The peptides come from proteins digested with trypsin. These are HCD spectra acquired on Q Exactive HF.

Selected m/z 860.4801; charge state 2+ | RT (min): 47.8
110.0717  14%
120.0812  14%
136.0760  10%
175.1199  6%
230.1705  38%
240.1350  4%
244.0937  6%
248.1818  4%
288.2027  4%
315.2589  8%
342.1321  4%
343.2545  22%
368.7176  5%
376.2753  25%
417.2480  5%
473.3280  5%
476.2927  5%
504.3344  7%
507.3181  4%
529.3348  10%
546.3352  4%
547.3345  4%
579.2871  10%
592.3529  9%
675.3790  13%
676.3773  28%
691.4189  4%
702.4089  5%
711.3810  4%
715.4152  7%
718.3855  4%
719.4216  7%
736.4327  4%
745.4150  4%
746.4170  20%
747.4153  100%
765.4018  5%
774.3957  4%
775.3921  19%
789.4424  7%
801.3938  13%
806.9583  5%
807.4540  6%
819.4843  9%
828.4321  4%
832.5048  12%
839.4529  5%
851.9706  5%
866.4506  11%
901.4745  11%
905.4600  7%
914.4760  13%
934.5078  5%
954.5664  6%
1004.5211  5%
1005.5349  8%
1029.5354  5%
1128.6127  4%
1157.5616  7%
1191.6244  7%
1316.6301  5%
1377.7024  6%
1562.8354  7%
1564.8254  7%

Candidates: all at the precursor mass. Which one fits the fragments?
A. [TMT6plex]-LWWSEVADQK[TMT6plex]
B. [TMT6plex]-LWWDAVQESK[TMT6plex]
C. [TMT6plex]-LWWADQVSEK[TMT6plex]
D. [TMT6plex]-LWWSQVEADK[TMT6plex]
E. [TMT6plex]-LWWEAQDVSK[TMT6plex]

The answer is C, [TMT6plex]-LWWADQVSEK[TMT6plex]. Compare the matched b and y ions: 8 for A, 11 for B, 14 for C, 7 for D and 7 for E.

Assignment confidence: secure, 99%
Peak labels: 230.1705 = tag ion | 376.2753 = y1+ | 343.2545 = b1+ | 901.4745 = b5+ | 529.3348 = b2+ | 592.3529 = y3+ | 819.4843 = y5+ | 1005.5349 = y7+ | 315.2589 = a1+ | 715.4152 = b3+ | 1191.6244 = y8+ | 1377.7024 = y9+ | 934.5078 = y6+ | 851.9706 = precursor-NH3++ | 1029.5354 = b6+ | 691.4189 = y4+ | 1128.6127 = b7+
Probable second peptide in the scan: [TMT6plex]-ILMDSPEDADIFHTEEMK[TMT6plex], 3+, precursor 860.43. Ions: 507.3181 = y2+ | 702.4089 = b4+ | 765.4018 = y4+ | 789.4424 = b5+ | 866.4506 = y5+ | 1316.6301 = b10+